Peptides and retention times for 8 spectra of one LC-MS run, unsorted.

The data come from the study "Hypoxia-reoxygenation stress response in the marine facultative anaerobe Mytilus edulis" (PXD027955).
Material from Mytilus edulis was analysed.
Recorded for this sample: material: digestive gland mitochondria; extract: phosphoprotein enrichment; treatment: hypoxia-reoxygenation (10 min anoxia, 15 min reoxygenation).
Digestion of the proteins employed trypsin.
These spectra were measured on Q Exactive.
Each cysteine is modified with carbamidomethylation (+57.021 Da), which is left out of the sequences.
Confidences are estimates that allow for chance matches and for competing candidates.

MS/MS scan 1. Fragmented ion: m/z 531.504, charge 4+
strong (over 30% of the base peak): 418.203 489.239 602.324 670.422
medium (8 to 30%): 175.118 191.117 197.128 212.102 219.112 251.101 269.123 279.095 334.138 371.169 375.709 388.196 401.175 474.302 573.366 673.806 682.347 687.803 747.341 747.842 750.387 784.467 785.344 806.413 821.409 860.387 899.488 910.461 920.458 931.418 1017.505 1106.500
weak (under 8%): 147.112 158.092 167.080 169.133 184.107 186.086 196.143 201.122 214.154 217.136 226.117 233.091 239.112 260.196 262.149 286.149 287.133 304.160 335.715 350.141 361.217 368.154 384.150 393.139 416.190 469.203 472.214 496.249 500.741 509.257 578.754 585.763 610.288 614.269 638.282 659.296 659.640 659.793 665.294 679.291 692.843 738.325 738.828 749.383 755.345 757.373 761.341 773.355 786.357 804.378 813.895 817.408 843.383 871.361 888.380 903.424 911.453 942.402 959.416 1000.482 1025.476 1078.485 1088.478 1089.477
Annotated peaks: y1 175.118; y2 304.160; y3 418.203; y4 489.239; y5 602.324; y6 749.383; y7 806.413; y8 920.458; y9 1017.505; y9++ 509.257; y14++ 813.895; b2 219.112; b3 334.138; b11++ 659.296; b12++ 687.803; b13++ 761.341; y1-NH3 158.092; y2-H2O 286.149; y2-NH3 287.133; y3-NH3 401.175; y4-NH3 472.214; y8-NH3 903.424; y9-NH3 1000.482; y9-NH3++ 500.741; b9-H2O 1088.478; b12-NH3++ 679.291; a2 191.117; PN-CO internal 184.107; AN internal 186.086; PN internal 212.102; TH internal 239.112; DY-CO internal 251.101; PNG internal 269.123; DY internal 279.095; ETH internal 368.154; DYN internal 393.139; PNGF internal 416.190; KETH internal 496.249; b11++ isotope 659.793; b9-H2O isotope 1089.477
First choice: FADYNKETHPNGFLANER
Confidence in the match: 99%
RT (min): 60.9

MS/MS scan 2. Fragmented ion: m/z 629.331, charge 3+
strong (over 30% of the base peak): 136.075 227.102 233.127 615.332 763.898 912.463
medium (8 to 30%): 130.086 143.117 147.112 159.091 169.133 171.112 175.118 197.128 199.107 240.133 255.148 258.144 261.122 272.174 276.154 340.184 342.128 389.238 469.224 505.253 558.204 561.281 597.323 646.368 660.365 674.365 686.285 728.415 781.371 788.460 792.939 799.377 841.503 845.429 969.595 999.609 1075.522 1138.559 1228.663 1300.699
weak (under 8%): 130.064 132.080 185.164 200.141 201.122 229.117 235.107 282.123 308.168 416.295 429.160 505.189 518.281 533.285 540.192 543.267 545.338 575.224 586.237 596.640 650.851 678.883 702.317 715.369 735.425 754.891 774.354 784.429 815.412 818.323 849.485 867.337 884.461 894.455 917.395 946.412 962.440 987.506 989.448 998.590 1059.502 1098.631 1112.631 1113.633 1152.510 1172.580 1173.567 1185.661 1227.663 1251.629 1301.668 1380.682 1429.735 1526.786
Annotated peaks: y1 147.112; y2 276.154; y3 389.238; y4 518.281; y5 615.332; y5++ 308.168; y6 728.415; y7 841.503; y8 969.595; y9 1098.631; y10 1185.661; y11 1300.699; y11++ 650.851; y12 1429.735; y12++ 715.369; y13 1526.786; y13++ 763.898; y14++ 845.429; b2 197.128; y1-NH3 130.086; y2-H2O 258.144; y5-H2O 597.323; y13-H2O++ 754.891; a2 169.133; IPE internal 340.184; PED internal 342.128; PEDS internal 429.160; PEIE internal 469.224; YPED internal 505.189; PEDSE internal 558.204; Y immonium 136.075
First choice: VPYPEDSEKLIPEIEK
Confidence in the match: 99%
RT (min): 90.5

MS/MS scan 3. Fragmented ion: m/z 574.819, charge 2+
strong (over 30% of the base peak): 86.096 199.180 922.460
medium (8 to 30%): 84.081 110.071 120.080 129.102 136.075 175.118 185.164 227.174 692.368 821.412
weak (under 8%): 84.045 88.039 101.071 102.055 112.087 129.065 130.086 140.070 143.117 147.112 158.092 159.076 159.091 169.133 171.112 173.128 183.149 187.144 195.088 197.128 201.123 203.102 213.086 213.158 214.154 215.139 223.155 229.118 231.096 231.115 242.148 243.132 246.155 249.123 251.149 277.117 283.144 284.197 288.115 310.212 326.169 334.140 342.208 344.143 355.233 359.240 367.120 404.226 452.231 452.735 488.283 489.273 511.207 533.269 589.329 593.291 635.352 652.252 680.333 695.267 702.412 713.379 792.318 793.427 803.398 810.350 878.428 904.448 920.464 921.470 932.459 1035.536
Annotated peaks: y1 175.118; y2 246.155; y3 359.240; y4 488.283; y5 635.352; y6 692.368; y7 821.412; y8 922.460; y9 1035.536; b2 227.174; y1-NH3 158.092; y3-NH3 342.208; y7-H2O 803.398; y8-H2O 904.448; b3-H2O 310.212; a2 199.180; IT-CO internal 187.144; IT-H2O internal 197.128; TE-CO internal 203.102; TE-H2O internal 213.086; IT internal 215.139; TE internal 231.096; EL internal 243.132; FE-CO internal 249.123; FE internal 277.117; EGF internal 334.140; E-H2O immonium 84.045; L/I immonium 86.096; E immonium 102.055; R-NH3 immonium 112.087; F immonium 120.080
First choice: LITEGFELAR
Confidence in the match: 99%
RT (min): 89.0

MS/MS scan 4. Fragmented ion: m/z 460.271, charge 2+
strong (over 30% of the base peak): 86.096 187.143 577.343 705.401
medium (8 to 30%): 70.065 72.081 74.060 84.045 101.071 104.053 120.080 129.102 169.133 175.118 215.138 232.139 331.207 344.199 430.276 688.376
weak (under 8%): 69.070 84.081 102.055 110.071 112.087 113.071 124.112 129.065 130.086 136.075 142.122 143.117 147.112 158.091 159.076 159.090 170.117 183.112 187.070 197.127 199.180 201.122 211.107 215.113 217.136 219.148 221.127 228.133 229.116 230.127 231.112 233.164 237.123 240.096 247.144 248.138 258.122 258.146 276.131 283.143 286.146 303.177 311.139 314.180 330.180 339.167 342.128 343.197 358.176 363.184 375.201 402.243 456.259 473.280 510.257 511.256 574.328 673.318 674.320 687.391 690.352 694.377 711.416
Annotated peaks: y1 175.118; y2 232.139; y3 331.207; y4 430.276; y5 577.343; y6 705.401; b2 215.138; b3 343.197; y1-NH3 158.091; y2-NH3 215.113; y3-NH3 314.180; y6-NH3 688.376; b2-H2O 197.127; a1 74.060; a2 187.143; FV-CO internal 219.148; FV internal 247.144; QF-CO internal 248.138; QF internal 276.131; QFV internal 375.201; V immonium 72.081; Q-NH3 immonium 84.045; L/I immonium 86.096; Q immonium 101.071; R-NH3 immonium 112.087; F immonium 120.080
First choice: TIQFVVGR
Confidence in the match: 99%
RT (min): 67.4

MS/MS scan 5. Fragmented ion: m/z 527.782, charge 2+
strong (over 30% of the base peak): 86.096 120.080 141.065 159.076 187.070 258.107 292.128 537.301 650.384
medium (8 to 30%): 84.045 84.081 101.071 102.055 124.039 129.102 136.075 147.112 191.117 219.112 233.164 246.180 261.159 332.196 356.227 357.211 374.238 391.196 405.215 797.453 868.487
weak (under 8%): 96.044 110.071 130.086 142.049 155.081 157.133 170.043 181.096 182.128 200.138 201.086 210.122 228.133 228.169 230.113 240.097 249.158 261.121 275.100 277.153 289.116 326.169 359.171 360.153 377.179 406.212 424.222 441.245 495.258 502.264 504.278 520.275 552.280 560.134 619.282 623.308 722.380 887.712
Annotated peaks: y1 147.112; y2 246.180; y3 374.238; y4 537.301; y5 650.384; y6 797.453; y7 868.487; b2 187.070; b3 258.107; y1-H2O 129.102; y1-NH3 130.086; y2-H2O 228.169; y3-H2O 356.227; y3-NH3 357.211; y4-NH3 520.275; b3-H2O 240.097; a2 159.076; a3 230.113; AF-CO internal 191.117; QV-CO internal 200.138; EA internal 201.086; AF internal 219.112; QV internal 228.133; FI-CO internal 233.164; IY-CO internal 249.158; FI internal 261.159; IY internal 277.153; YQ internal 292.128; AFI internal 332.196; YQV internal 391.196; FIY internal 424.222; AFIY internal 495.258; IYQV internal 504.278; FIYQ internal 552.280; E-H2O immonium 84.045; K-NH3 immonium 84.081; L/I immonium 86.096; Q immonium 101.071; E immonium 102.055; F immonium 120.080; Y immonium 136.075
First choice: GEAFIYQVK
Confidence in the match: 99%
RT (min): 68.1

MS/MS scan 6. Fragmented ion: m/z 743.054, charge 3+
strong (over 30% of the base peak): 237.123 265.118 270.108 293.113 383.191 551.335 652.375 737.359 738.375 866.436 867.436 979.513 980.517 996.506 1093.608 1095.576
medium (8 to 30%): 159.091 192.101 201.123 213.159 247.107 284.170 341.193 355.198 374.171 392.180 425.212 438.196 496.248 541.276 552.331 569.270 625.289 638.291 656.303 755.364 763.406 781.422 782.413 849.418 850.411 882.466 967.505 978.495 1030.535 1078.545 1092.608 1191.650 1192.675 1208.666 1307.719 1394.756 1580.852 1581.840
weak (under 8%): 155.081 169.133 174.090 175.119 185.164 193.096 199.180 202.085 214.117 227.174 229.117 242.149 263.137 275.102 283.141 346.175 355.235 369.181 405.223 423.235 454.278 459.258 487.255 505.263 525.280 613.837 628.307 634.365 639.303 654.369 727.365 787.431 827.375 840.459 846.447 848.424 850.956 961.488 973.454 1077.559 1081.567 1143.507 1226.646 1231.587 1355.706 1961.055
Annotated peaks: y2 284.170; y3 341.193; y4 454.278; y5 551.335; y6 652.375; y7 781.422; y8 882.466; y9 996.506; y10 1095.576; y11 1208.666; y12 1307.719; y12++ 654.369; y13 1394.756; y14 1580.852; b2 265.118; y6-H2O 634.365; y7-H2O 763.406; y9-H2O 978.495; y10-H2O 1077.559; y10-NH3 1078.545; y11-NH3 1191.650; y14-NH3++ 782.413; b2-H2O 247.107; a2 237.123; PGD internal 270.108; PGDI internal 383.191; PIGH internal 405.223; PGDIW internal 569.270; PGDIWS internal 656.303; W immonium 159.091
First choice: TYPGDIWSVIVNTETPIGHK
Confidence in the match: 99%
RT (min): 138.5

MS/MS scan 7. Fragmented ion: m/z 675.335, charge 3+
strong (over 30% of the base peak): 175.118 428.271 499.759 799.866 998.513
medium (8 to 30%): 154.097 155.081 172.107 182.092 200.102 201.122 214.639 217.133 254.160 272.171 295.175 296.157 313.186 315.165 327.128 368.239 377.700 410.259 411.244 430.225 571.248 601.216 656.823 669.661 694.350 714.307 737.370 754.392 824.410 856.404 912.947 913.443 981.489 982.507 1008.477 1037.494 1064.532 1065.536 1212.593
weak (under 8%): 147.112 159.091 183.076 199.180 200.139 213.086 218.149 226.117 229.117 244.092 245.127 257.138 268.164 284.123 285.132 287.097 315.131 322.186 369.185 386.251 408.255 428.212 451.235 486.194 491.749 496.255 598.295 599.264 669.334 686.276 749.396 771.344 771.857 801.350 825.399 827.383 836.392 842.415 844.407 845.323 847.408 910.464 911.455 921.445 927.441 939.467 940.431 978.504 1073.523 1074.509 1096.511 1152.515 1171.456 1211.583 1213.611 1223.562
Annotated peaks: y1 175.118; y3 428.271; y3++ 214.639; y6 754.392; y6++ 377.700; y7++ 451.235; y8 998.513; y8++ 499.759; y11++ 656.823; y15++ 799.866; y16++ 856.404; y17++ 912.947; b2 200.102; b3 313.186; b10 911.455; y3-H2O 410.259; y3-NH3 411.244; y6-NH3 737.370; y6-NH3++ 369.185; y8-NH3 981.489; y9-NH3 1096.511; y16-H2O++ 847.408; y18-H2O++ 939.467; b2-H2O 182.092; b2-NH3 183.076; b3-H2O 295.175; b3-NH3 296.157; b4-H2O 408.255; b8-H2O 694.350; b11-H2O 1008.477; a2 172.107; parent-H2O+++ 669.334; parent-NH3+++ 669.661; DP internal 213.086; PF-CO internal 217.133; QD internal 244.092; PF internal 245.127; PR internal 254.160; GGGD internal 287.097; DAQ internal 315.131; PND internal 327.128; PFPND internal 571.248; y17++ isotope 913.443
First choice: QALLGGGDAQDPFPNDPRR
Confidence in the match: 99%
RT (min): 80.8

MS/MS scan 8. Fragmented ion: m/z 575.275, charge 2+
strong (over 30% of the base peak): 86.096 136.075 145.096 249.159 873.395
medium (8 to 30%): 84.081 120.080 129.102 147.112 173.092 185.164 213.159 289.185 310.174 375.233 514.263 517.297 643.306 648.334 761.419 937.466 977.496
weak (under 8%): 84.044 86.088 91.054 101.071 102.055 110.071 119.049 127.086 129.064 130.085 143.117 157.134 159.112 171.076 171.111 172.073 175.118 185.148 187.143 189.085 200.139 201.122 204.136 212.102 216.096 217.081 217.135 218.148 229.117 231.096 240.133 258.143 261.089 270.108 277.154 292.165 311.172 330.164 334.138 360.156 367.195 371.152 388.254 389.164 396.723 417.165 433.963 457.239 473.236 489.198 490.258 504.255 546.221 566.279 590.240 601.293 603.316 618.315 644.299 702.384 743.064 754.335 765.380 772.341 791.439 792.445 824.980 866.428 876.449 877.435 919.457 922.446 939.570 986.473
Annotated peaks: y1 147.112; y2 310.174; y3 457.239; y4 514.263; y5 643.306; y6 772.341; y7 873.395; y8 986.473; b2 277.154; y1-H2O 129.102; y1-NH3 130.085; y2-H2O 292.165; y6-H2O 754.335; a2 249.159; TE internal 231.096; EGF internal 334.138; E-H2O immonium 84.044; K-NH3 immonium 84.081; L/I immonium 86.096; E immonium 102.055; F immonium 120.080; Y immonium 136.075
First choice: YLTEEGFYK
Confidence in the match: 99%
Likely also present: TATDLMEVAAK (2+, m/z 575.29): b2 173.092; y2 218.148; y3 289.185; y4 388.254; b4 389.164; y5 517.297; y6 648.334; y7 761.419; y8 876.449; y9 977.496
RT (min): 70.8